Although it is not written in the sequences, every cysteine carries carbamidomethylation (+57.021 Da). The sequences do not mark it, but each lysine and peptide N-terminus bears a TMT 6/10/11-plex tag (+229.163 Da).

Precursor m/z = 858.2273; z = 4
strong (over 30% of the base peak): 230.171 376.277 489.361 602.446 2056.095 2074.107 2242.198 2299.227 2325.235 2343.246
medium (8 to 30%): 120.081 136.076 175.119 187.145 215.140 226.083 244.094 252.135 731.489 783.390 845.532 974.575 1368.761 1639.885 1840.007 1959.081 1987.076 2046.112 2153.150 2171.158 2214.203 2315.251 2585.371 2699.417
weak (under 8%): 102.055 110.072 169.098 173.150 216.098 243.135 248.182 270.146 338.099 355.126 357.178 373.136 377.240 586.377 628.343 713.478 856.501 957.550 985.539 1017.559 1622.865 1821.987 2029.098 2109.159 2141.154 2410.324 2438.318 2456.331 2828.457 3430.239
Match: FYQDLKDRDVTFSPATIENELIK, secure
PTMs: only the fixed ones | Error: +0.0 ppm | Share of listed intensity explained: 89% | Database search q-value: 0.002 | Protein: Mesencephalic astrocyte-derived neurotrophic factor (MANF, P55145) | Protein's organism: Homo sapiens | Measured neutral mass: 3428.880 Da
Marked peaks: 376.277 = y1, 489.361 = y2, 2325.235 = b16-H2O, 2242.198 = b15, 230.171 = tag ion, 2343.246 = b16, 2074.107 = b13, 602.446 = y3, 2056.095 = b13-H2O, 2315.251 = a16, 1639.885 = b9, 2046.112 = a13, 2214.203 = a15, 2171.158 = b14, 845.532 = y5, 783.390 = b4, 1368.761 = b7, 2585.371 = b18, 1987.076 = b12, 244.094 = int(QD), 136.076 = Imm-Y, 731.489 = y4, 1959.081 = a12, 974.575 = y6, 187.145 = int(TI-CO), 120.081 = Imm-F, 2699.417 = b19, 2153.150 = b14-H2O, 1840.007 = b11, 215.140 = int(TI), 252.135 = int(PAT-H2O), 102.055 = Imm-E, 169.098 = int(PA), 2456.331 = b17, 377.240 = b1, 357.178 = int(QDL), 270.146 = int(PAT), 2438.318 = b17-H2O, 216.098 = int(QD-CO), 713.478 = y4-H2O, 957.550 = y6-NH3, 586.377 = int(DLK), 2828.457 = b20, 1821.987 = b11-H2O, 373.136 = int(ENE), 243.135 = int(IE), 355.126 = int(ENE-H2O), 1622.865 = b9-NH3

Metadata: Taxonomy: Homo sapiens. The sample: strain: iPSC line with NKX2-1 GFP and SFTPC tdTomato reporters; material: iPSC-derived alveolar epithelial type 2 cells; genotype: doxycycline-inducible KRAS G12D in AAVS1; extract: whole proteome; tmt mix: doxycycline vs vehicle. The enzyme used for digestion was trypsin. Run on Q Exactive HF-X. The software merged each recognised isotope cluster into one peak at charge 1.